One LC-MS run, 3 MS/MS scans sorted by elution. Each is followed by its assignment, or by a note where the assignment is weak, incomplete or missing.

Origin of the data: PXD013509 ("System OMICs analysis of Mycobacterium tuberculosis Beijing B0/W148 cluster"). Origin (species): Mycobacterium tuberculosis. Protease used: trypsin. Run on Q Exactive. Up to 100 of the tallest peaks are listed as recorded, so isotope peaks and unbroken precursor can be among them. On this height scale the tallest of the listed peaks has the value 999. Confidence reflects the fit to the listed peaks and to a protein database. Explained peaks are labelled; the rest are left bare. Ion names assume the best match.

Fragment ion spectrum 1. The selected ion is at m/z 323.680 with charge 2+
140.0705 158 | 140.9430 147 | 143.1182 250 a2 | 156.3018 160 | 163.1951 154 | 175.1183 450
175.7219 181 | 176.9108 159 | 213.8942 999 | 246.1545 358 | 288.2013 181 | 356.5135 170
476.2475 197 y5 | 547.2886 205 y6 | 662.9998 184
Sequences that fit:
1) VAGNGTK (prob. 0.75)

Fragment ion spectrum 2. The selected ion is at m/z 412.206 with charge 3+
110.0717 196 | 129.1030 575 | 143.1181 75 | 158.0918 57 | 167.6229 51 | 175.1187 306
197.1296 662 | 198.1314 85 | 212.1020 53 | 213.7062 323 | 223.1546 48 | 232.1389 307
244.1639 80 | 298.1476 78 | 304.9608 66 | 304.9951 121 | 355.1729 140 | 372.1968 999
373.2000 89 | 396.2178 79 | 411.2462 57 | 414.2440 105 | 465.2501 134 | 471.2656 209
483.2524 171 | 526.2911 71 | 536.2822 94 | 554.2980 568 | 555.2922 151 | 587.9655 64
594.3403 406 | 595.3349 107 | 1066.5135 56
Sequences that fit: not identified

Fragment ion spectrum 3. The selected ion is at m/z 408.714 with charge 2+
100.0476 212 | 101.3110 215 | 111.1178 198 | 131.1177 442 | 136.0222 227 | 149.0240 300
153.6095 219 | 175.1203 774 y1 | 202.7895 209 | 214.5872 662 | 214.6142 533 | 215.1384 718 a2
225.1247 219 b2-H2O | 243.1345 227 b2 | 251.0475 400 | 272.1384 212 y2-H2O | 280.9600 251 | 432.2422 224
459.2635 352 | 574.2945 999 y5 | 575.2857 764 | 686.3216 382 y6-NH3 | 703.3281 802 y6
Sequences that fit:
1) LEVQGDR (prob. 0.30)